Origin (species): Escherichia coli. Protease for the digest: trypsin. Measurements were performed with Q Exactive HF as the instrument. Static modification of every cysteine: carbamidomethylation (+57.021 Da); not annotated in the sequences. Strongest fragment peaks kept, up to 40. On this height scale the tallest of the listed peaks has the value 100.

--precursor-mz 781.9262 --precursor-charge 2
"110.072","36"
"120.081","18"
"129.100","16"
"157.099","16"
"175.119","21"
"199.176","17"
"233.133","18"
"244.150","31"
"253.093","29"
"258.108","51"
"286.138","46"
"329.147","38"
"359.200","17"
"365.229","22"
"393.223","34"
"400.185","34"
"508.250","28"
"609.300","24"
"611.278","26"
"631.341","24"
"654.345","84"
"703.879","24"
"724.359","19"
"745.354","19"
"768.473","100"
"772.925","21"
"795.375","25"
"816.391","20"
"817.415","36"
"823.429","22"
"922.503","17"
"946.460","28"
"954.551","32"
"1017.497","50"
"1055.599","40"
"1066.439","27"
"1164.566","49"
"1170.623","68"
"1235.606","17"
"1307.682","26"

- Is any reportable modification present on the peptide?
  No, none.

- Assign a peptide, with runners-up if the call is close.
  GVVHDTWPQALIAR - 99%

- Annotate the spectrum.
  110.072 [immonium H], 129.100 [a2], 157.099 [b2], 175.119 [y1], 253.093 [internal HD], 365.229 [a4], 393.223 [b4], 508.250 [b5], 609.300 [b6], 654.345 [y11^2+], 703.879 [y12^2+], 768.473 [y7], 772.925 [p-H2O^2+], 795.375 [b7], 954.551 [y8], 1055.599 [y9], 1170.623 [y10], 1307.682 [y11]

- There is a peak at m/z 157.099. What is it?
  At m/z 157.099 the ion is b2, which denotes the first 2 residues (GV), charge 1+.

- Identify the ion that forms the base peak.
  m/z 768.473 is identified as y7, representing the last 7 residues (PQALIAR), charge 1+.